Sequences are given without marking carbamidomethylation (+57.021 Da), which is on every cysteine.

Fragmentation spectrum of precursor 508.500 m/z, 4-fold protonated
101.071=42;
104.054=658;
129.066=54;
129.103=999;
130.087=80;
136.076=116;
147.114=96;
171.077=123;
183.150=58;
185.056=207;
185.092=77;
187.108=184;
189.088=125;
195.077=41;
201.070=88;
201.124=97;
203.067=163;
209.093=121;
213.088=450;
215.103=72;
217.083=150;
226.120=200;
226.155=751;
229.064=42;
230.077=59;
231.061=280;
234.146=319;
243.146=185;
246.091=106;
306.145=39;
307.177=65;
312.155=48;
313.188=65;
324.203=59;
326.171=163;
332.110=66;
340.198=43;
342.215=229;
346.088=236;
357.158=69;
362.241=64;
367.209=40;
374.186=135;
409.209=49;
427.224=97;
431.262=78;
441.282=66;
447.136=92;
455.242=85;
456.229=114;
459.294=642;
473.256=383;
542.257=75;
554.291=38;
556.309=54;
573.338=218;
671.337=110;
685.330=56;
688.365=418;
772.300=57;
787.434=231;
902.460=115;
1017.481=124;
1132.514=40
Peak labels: {"y(1) +K": 147.114, "y(2) +S": 234.146, "y(3) +K": 362.241, "y(4) +P": 459.294, "y(5) +N": 573.338, "y(6) +D": 688.365, "y(7) +V": 787.434, "y(8) +D": 902.460, "y(9) +D": 1017.481, "y(10) +D": 1132.514, "b(2) +MN": 246.091, "b(3) +K": 374.186, "b(4) +V": 473.256, "b(6) +PD": 685.330, "y(1)-H2O": 129.103, "y(1)-NH3": 130.087, "y(4)-H2O": 441.282, "y(5)-NH3": 556.309, "y(6)-NH3": 671.337, "b(2)-NH3": 229.064, "b(3)-NH3": 357.158, "b(4)-H2O": 455.242, "b(4)-NH3": 456.229, "internal PD-CO": 185.092, "internal DV-CO": 187.108, "internal TD-CO": 189.088, "internal DD-CO": 203.067, "internal PD": 213.088, "internal DV": 215.103, "internal TD": 217.083, "internal PK": 226.155, "internal DN": 230.077, "internal DD": 231.061, "internal NK": 243.146, "internal VPD": 312.155, "internal PKS": 313.188, "internal PDL": 326.171, "internal TDD": 332.110, "internal NPK": 340.198, "internal NKV": 342.215, "internal DDD": 346.088, "internal TDDD": 447.136, "M immonium": 104.054}
Possible peptides:
  MNKVPDLTDDDVDNPKSK | 99%
Mods: none
Molecular formula: C84H139N23O33S
Matched intensity: 83%
Bonds covered: 14 of 17
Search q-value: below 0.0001
Precursor neutral mass: 2029.971 Da

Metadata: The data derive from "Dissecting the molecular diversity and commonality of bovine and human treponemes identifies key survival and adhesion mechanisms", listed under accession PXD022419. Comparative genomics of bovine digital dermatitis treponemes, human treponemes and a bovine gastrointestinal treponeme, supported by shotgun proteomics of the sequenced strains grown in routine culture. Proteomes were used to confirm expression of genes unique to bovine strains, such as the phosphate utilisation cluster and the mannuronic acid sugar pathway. Sample details: material: cell pellet. The protease here was trypsin. Analysis was carried out on Q Exactive.